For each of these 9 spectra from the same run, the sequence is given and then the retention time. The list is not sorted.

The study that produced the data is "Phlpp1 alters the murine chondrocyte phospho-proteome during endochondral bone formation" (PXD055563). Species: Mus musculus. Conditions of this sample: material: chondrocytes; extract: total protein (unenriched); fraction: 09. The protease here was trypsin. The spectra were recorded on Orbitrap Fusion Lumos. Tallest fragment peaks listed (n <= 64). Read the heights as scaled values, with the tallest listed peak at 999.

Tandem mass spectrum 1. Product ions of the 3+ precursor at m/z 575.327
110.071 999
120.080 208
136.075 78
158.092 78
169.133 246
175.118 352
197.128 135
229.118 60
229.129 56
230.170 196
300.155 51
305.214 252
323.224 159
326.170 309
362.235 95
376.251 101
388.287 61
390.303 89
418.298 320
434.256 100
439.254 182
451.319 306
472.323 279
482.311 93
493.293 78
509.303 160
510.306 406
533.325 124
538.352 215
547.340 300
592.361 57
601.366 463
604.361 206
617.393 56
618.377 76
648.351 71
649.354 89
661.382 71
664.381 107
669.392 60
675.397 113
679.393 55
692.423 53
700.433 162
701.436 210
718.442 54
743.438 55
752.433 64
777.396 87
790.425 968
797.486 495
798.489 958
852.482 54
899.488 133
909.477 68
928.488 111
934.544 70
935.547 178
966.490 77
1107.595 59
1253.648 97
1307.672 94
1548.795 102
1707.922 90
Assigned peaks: 110.071 = Imm-H; 158.092 = y1-NH3; 169.133 = internal PV-CO; 175.118 = y1; 197.128 = internal PV; 229.118 = internal VE; 229.129 = y2-NH3; 305.214 = tag ion; 326.170 = internal PVE; 390.303 = a1; 418.298 = b1; 439.254 = internal PVEL; 472.323 = y4; 547.340 = b2; 601.366 = y5; 618.377 = b3; 675.397 = b4; 700.433 = y6; 790.425 = b5; 797.486 = y7; 909.477 = b6-H2O; 934.544 = y8
Plausible peptides: {"(+304.21)-LEAGDHPVELLAR": 0.99}
Eluted at 75.3 min

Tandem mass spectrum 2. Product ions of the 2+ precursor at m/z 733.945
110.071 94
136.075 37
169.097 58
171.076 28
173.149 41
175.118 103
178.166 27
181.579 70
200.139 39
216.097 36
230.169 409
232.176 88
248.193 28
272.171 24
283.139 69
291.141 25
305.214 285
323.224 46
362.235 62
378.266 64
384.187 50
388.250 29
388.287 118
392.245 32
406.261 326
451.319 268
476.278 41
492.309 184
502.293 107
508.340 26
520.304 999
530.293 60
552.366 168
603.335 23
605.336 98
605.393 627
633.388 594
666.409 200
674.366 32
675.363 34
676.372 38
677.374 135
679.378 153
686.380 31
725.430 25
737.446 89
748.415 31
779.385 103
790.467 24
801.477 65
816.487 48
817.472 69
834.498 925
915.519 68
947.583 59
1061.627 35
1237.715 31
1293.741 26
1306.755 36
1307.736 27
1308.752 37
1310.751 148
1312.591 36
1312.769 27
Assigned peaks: 169.097 = internal PA; 216.097 = internal NT; 283.139 = internal PAN; 305.214 = tag ion; 378.266 = a1; 384.187 = internal PANT; 406.261 = b1; 451.319 = y1; 492.309 = a2; 502.293 = b2-H2O; 520.304 = b2; 552.366 = y2; 605.393 = a3; 633.388 = b3; 666.409 = y3; 725.430 = p-NH3(2+); 737.446 = y4; 801.477 = b5; 816.487 = y5-H2O; 817.472 = y5-NH3; 834.498 = y5; 915.519 = b6; 947.583 = y6; 1061.627 = y7
Plausible peptides: {"(+304.21)-TNIPANTK(+304.21)": 0.99}
Eluted at 49.4 min

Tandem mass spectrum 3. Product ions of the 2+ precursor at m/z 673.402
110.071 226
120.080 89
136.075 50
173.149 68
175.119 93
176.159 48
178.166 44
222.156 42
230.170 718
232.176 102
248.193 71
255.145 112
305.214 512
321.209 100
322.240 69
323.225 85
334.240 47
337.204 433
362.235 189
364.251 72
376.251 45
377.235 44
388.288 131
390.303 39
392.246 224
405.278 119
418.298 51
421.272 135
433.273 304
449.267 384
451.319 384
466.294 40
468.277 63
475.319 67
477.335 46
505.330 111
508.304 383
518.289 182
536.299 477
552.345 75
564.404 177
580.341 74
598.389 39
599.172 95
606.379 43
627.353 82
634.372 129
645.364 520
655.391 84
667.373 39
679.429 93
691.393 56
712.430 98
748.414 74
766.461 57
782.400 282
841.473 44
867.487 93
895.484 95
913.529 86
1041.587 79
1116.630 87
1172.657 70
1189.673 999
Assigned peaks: 120.080 = Imm-F; 305.214 = tag ion; 364.251 = a1; 392.246 = b1; 451.319 = y1; 477.335 = a2; 505.330 = b2; 598.389 = y2; 606.379 = a3; 634.372 = b3; 691.393 = b4; 712.430 = y4; 748.414 = b5; 841.473 = y5; 867.487 = a6; 895.484 = b6
Plausible peptides: {"(+304.21)-SLEGGFK(+304.21)": 0.99}
Eluted at 68.7 min

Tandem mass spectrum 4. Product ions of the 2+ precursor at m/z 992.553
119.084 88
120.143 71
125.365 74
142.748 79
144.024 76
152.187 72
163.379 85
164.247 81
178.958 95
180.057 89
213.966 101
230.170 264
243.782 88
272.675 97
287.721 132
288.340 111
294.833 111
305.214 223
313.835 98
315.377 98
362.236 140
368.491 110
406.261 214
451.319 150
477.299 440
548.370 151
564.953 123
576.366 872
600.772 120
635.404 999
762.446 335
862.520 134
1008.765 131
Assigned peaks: 305.214 = tag ion; 406.261 = b1; 451.319 = y1; 477.299 = b2; 548.370 = a3; 576.366 = b3; 635.404 = y3; 762.446 = b4
Plausible peptides: {"(+304.21)-TAVWVSGSQEPSK(+304.21)": 0.98}
Eluted at 71.4 min

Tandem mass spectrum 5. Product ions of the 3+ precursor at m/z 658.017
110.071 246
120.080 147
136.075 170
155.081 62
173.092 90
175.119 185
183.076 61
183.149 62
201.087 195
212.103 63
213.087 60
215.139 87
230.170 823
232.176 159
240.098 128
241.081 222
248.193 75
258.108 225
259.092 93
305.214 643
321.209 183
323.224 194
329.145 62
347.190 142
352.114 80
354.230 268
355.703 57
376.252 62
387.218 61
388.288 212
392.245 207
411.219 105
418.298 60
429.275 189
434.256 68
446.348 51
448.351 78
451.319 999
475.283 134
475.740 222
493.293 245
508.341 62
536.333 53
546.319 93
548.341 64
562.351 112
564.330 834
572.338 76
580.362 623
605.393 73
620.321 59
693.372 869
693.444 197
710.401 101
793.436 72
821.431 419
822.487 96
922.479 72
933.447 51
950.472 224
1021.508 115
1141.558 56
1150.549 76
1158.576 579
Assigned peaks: 155.081 = internal TA-H2O; 173.092 = internal TA; 183.076 = internal AE-H2O; 201.087 = internal AE; 240.098 = internal EQ-H2O; 241.081 = internal EE-H2O; 258.108 = internal EQ; 259.092 = internal EE; 305.214 = tag ion; 329.145 = internal AEQ; 392.245 = b1; 451.319 = y1; 475.283 = b2-H2O; 493.293 = b2; 536.333 = a3; 546.319 = b3-H2O; 562.351 = y2-H2O; 564.330 = b3; 580.362 = y2; 693.372 = b4; 693.444 = y3; 793.436 = a5; 821.431 = b5; 822.487 = y4; 922.479 = a6; 933.447 = b6-NH3; 950.472 = b6; 1021.508 = b7; 1150.549 = b8
Plausible peptides: {"(+304.21)-STAEQEAEELEK(+304.21)": 0.99}
Eluted at 66.4 min

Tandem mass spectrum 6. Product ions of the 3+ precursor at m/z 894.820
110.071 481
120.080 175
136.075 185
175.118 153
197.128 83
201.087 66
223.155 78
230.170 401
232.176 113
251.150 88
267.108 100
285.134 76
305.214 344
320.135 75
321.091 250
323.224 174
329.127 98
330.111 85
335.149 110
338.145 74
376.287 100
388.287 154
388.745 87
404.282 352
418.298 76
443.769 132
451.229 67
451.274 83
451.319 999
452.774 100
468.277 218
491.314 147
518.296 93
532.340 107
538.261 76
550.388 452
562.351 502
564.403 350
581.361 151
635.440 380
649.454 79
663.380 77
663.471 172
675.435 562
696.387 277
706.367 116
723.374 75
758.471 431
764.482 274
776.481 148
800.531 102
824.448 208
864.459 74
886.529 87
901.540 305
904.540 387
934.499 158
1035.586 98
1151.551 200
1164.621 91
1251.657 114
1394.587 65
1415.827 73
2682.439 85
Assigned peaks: 110.071 = Imm-H; 201.087 = internal EA; 223.155 = internal IH-CO; 251.150 = internal IH; 267.108 = internal HE; 305.214 = tag ion; 320.135 = internal HEA-H2O; 338.145 = internal HEA; 376.287 = a1; 404.282 = b1; 451.229 = internal IHEA; 451.274 = y5(2+); 451.319 = y1; 491.314 = b2; 562.351 = b3; 564.403 = y2; 635.440 = y3; 675.435 = b4; 758.471 = b5-H2O; 764.482 = y4; 776.481 = b5; 886.529 = b6-H2O; 901.540 = y5; 904.540 = b6; 1035.586 = b7; 1164.621 = b8; 1251.657 = b9; 2682.439 = p
Plausible peptides: {"(+304.21)-VSALTQMESAC(+57.02)VSIHEALK(+304.21)": 0.99}
Probable co-eluting peptide: (+304.21)-YLDQM(+15.99)EDLYEDFHIVK(+304.21) (3+), giving 550.388 = y2; 581.361 = b2; 663.471 = y3; 696.387 = b3; 800.531 = y4; 824.448 = b4
Eluted at 103.0 min

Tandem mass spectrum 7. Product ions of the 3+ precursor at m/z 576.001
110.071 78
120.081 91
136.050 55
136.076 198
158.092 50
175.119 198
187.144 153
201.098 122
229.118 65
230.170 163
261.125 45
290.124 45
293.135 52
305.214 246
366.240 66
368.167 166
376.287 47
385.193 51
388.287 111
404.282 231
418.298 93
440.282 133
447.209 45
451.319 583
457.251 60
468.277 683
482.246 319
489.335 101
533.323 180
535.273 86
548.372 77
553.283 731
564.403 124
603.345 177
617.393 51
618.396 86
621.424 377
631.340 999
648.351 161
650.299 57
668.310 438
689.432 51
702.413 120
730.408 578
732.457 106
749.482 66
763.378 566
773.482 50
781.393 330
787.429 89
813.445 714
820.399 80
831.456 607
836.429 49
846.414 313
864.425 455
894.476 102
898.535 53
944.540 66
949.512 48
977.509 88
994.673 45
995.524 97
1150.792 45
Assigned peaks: 305.214 = tag ion; 376.287 = a1; 404.282 = b1; 451.319 = y1; 533.323 = b2; 564.403 = y2; 621.424 = y3; 648.351 = b3; 732.457 = y4-NH3; 749.482 = y4; 763.378 = b4; 836.429 = a5; 846.414 = b5-H2O; 864.425 = b5; 949.512 = a6; 977.509 = b6
Plausible peptides: {"(+304.21)-VEDDTLQGLK(+304.21)": 0.99}
Eluted at 79.1 min

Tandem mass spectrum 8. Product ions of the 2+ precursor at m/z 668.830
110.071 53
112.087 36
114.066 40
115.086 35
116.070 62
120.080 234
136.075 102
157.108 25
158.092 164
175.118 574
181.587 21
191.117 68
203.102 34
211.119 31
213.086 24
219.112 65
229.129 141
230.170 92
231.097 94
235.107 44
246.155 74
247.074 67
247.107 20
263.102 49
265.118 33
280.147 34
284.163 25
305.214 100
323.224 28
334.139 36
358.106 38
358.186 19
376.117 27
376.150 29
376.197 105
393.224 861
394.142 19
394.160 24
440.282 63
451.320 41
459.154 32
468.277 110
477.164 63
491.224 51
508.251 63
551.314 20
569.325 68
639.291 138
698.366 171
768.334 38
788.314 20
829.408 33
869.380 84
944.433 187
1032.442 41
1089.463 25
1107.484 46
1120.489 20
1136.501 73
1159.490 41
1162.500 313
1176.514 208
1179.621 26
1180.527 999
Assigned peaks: 112.087 = Imm-R-NH3; 120.080 = Imm-F; 136.075 = Imm-Y; 157.108 = y1-H2O; 158.092 = y1-NH3; 175.118 = y1; 191.117 = internal FA-CO; 203.102 = internal TE-CO; 213.086 = internal TE-H2O; 219.112 = internal FA; 229.129 = y2-NH3; 231.097 = internal TE; 235.107 = internal DF-CO; 246.155 = y2; 247.074 = internal MD; 263.102 = internal DF; 305.214 = tag ion; 334.139 = internal DFA; 358.106 = internal EMD-H2O; 376.117 = internal EMD; 376.197 = y3-NH3; 393.224 = y3; 394.142 = internal MDF; 440.282 = a1; 468.277 = b1; 477.164 = internal TEMD; 491.224 = y4-NH3; 508.251 = y4; 551.314 = b2-H2O; 569.325 = b2; 639.291 = y5; 698.366 = b3; 768.334 = y6; 829.408 = b4; 869.380 = y7; 944.433 = b5
Plausible peptides: {"(+304.21)-YTEMDFAR": 0.99}
Eluted at 69.0 min

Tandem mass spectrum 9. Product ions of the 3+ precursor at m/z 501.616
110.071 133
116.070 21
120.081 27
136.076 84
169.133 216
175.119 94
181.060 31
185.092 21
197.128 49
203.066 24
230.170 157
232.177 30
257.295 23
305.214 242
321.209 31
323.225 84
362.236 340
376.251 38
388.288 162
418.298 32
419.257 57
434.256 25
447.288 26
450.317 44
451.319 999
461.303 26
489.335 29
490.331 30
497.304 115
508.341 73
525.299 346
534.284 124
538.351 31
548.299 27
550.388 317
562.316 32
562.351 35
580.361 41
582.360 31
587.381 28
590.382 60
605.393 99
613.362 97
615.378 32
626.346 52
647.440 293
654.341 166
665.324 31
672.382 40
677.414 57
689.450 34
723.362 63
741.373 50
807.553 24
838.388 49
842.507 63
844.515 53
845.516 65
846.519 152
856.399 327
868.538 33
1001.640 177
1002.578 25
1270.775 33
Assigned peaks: 136.076 = Imm-Y; 169.133 = internal PV-CO; 197.128 = internal PV; 203.066 = internal SD; 305.214 = tag ion; 362.236 = b1; 451.319 = y1; 497.304 = a2; 525.299 = b2; 550.388 = y2; 626.346 = a3; 647.440 = y3; 654.341 = b3; 723.362 = b4-H2O; 741.373 = b4; 838.388 = b5-H2O; 856.399 = b5
Plausible peptides: {"(+304.21)-GYESDPVK(+304.21)": 0.99}
Eluted at 53.3 min